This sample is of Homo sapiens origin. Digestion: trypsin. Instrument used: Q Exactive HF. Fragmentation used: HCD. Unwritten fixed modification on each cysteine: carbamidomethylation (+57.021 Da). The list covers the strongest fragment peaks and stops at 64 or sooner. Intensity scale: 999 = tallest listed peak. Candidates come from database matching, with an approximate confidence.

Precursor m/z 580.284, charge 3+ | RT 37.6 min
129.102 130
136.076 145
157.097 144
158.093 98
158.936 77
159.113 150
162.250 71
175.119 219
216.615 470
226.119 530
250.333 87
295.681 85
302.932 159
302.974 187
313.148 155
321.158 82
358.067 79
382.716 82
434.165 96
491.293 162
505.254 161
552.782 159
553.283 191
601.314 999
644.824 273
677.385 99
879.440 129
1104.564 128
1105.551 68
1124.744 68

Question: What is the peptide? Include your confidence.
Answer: [Gln->pyro-Glu]-QNPQSPPQDSSVTSKR
How sure: confident, 99%

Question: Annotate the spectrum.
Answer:
601.314 y11(2+)
226.119 PQ internal
644.824 y12(2+)
175.119 y1
553.283 y10(2+)+i
491.293 y4
505.254 y14(3+)
552.782 y10(2+)
313.148 PQS internal
879.440 y8
1104.564 y10
677.385 y6
158.093 y1-NH3
434.165 b4-NH3
295.681 y5(2+)
382.716 y7(2+)